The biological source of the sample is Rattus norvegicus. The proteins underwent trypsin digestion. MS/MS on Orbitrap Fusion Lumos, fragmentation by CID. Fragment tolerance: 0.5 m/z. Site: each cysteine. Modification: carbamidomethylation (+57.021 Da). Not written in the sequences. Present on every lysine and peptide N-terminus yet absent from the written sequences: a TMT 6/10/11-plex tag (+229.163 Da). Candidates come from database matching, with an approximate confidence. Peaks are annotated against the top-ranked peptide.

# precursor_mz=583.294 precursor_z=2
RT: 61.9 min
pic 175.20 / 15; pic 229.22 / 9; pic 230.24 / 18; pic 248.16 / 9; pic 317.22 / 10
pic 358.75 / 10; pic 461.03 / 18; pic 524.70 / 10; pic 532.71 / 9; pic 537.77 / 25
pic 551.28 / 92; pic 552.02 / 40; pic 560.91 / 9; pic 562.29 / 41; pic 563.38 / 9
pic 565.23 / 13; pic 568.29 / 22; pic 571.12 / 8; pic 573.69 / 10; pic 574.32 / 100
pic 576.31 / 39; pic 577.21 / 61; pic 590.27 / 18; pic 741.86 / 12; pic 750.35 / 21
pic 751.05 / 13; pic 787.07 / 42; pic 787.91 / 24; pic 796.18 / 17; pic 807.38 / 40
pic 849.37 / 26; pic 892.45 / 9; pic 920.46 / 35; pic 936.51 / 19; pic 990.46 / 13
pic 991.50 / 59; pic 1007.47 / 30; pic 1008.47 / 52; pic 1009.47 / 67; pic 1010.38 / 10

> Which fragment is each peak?
175.20 -> y1 | 229.22 -> y2-17 | 317.22 -> b1 | 574.32 -> prec-18^2+ | 576.31 -> y5 | 590.27 -> b4 | 750.35 -> b5 | 807.38 -> b6 | 849.37 -> y8 | 892.45 -> a7 | 920.46 -> b7 | 991.50 -> b8

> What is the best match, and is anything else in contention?
SGSECGLAR, 0.99

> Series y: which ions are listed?
y1, y5 and y8.

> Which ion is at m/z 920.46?
m/z 920.46 is labelled b7, which refers to the first 7 residues (SGSECGL), charge 1+.

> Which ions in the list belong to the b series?
b1, b4, b5, b6, b7 and b8.